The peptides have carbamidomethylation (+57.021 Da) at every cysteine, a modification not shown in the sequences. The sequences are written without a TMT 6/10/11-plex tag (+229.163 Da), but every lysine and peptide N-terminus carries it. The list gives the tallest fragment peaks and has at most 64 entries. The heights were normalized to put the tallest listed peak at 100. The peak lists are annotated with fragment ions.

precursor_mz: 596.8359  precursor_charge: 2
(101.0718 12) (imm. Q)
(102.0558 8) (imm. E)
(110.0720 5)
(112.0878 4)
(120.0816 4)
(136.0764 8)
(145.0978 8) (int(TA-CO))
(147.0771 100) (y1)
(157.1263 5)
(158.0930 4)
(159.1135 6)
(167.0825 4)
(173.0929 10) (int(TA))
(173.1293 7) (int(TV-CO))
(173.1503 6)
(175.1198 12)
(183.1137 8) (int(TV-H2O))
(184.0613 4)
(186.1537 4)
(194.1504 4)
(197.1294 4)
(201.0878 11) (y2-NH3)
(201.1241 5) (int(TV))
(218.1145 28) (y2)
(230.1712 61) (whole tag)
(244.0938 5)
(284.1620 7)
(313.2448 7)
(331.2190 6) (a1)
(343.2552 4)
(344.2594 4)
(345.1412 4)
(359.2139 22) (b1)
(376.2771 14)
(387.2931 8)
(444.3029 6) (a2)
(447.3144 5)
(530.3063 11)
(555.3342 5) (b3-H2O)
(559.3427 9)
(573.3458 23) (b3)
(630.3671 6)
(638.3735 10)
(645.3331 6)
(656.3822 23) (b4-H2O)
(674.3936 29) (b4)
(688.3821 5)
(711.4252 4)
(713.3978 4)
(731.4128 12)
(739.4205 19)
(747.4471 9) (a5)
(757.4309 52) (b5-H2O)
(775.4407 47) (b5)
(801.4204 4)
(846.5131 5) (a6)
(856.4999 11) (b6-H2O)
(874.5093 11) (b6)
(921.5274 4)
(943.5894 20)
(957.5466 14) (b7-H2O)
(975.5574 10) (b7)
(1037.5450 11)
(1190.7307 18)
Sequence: EITTTVTAQ
Conf.: 0.99
Modifications: only the fixed ones | Chemical formula: C48[13C]4H90N11[15N]O19 | Theoretical neutral mass: 1191.6550 Da | Explained intensity: 66% | Bond coverage: 7 of 8 | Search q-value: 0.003 | Order not shown by the fragments: I2-T3

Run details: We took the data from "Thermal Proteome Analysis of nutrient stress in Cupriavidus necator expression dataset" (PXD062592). Species sampled: Cupriavidus necator H16. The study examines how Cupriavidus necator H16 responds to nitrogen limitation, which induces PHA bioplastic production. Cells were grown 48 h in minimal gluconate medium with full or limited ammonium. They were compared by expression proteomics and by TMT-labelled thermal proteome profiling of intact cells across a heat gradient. Sample details: strain: H16; material: cells. For digestion, trypsin was used. Note that the instrument was Q Exactive. These are deconvoluted peaks, so an ion of higher charge, the precursor included, can appear at its 1+ m/z.